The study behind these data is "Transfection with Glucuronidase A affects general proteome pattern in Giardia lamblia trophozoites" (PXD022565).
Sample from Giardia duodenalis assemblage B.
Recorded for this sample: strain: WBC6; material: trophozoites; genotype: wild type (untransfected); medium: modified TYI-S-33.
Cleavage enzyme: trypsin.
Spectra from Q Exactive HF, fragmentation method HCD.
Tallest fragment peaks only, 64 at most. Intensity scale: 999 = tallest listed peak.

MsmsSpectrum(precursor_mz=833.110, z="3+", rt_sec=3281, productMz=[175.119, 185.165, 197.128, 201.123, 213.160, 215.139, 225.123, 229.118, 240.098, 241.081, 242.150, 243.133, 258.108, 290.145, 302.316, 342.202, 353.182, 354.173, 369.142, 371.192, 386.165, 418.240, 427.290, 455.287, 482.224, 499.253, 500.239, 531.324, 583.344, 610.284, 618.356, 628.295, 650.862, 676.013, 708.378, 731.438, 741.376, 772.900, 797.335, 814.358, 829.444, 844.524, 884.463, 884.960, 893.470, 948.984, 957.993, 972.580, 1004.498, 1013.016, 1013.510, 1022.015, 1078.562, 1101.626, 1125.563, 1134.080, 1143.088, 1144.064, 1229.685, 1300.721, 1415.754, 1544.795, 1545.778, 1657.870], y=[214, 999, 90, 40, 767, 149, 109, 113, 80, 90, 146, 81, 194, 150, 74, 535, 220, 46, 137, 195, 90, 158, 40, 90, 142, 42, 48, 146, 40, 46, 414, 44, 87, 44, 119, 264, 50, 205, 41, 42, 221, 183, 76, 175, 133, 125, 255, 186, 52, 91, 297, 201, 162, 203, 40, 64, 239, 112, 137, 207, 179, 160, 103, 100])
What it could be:
  LVELQEQLEDAQEQLLSLKDR | confident
Modifications: none | Molecular formula: C107H181N29O39 | Calculated mass: 2496.3071 Da | Intensity explained: 88% | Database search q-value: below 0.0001 | Order not fixed by the main ion series: L1-V2
Ions assigned: y1 = 175.119; a2 = 185.165; internal LS = 201.123; b2 = 213.160; internal EL-CO = 215.139; internal EL-H2O = 225.123; internal VE = 229.118; internal QE-H2O = 240.098; internal LQ = 242.150; internal EL = 243.133; internal QE = 258.108; y2 = 290.145; b3 = 342.202; internal ELQ-H2O = 353.182; internal ELQ = 371.192; internal QEQ = 386.165; y3 = 418.240; a4 = 427.290; b4 = 455.287; internal LQEQ = 499.253; y4 = 531.324; b5 = 583.344; y5 = 618.356; y11 2+ = 650.862; y12 2+ = 708.378; y6 = 731.438; y13 2+ = 772.900; y14 2+ = 829.444; y7 = 844.524; y15-H2O 2+ = 884.463; y15-NH3 2+ = 884.960; y15 2+ = 893.470; y16-H2O 2+ = 948.984; y16 2+ = 957.993; y8 = 972.580; y17-H2O 2+ = 1013.016; y17-NH3 2+ = 1013.510; y17 2+ = 1022.015; y18 2+ = 1078.562; y9 = 1101.626; y19-H2O 2+ = 1134.080; y19 2+ = 1143.088; y10 = 1229.685; y11 = 1300.721; y12 = 1415.754; y13 = 1544.795; y14 = 1657.870